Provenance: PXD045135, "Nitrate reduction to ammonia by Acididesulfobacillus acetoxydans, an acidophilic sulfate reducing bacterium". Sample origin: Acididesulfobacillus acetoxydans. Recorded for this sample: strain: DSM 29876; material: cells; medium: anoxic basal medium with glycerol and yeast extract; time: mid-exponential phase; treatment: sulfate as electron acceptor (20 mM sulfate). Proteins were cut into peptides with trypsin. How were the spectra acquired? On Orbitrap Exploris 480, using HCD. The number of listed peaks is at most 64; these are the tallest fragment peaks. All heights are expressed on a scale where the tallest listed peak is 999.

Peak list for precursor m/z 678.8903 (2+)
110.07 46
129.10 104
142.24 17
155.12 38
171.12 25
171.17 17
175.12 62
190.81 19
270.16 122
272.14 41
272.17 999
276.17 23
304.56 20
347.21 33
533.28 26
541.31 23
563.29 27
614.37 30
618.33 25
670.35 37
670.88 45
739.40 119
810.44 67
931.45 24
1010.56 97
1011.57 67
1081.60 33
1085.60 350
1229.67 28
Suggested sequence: KFAPGILKDDPR (good)
Modifications: none | Molecular formula: C62H101N17O17 | Error: +7.3 ppm | Protein's organism: Acididesulfobacillus acetoxydans | Neutral mass: 1355.766 Da | Order not fixed by the main ion series: K1-F2, P4-I6, L7-D10
Assigned peaks:
m/z 175.12: y1+ +R
m/z 272.17: y2+ +P
m/z 1010.56: y9+
m/z 1081.60: y10+ +A
m/z 541.31: y10++
m/z 276.17: b2+ +KF
m/z 347.21: b3+ +A
m/z 614.37: b6+ +PGI
m/z 1085.60: b10+
m/z 171.12: GI internal